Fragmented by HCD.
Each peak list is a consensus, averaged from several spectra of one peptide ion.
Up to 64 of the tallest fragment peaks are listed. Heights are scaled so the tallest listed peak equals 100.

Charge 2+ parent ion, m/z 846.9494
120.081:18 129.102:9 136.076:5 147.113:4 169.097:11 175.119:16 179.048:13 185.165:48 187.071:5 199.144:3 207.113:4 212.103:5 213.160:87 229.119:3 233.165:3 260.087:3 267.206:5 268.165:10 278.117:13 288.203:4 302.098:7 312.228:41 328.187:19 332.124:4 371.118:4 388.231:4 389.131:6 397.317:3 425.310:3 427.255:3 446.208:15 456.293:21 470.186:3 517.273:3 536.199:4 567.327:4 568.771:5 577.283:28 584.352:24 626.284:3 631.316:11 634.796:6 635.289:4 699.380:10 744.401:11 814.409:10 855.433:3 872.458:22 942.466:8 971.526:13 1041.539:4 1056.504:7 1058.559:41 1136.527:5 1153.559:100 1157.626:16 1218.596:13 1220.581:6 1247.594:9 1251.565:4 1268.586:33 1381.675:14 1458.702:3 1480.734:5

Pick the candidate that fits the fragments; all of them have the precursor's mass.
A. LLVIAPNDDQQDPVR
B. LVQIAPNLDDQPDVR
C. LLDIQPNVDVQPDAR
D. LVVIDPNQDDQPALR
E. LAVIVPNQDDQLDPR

D fits best.

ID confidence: 99%
Matched peaks: internal PA at 169.097 | y(1) at 175.119 | a(2) at 185.165 | internal VV at 199.144 | internal PN at 212.103 | b(2) at 213.160 | internal ID at 229.119 | y(2) at 288.203 | b(3) at 312.228 | internal VID at 328.187 | a(4) at 397.317 | b(4) at 425.310 | internal VVID at 427.255 | y(4) at 456.293 | y(5)-NH3 at 567.327 | y(10)-NH3++ at 568.771 | y(10)++ at 577.283 | y(5) at 584.352 | y(11)-NH3++ at 626.284 | y(11)++ at 634.796 | y(11)++ iso1 at 635.289 | y(6) at 699.380 | y(7) at 814.409 | y(8) at 942.466 | y(9) at 1056.504 | y(10)-NH3 at 1136.527 | y(10) at 1153.559 | b(11)-NH3 at 1220.581 | y(11)-NH3 at 1251.565 | y(11) at 1268.586 | y(12) at 1381.675 | y(13) at 1480.734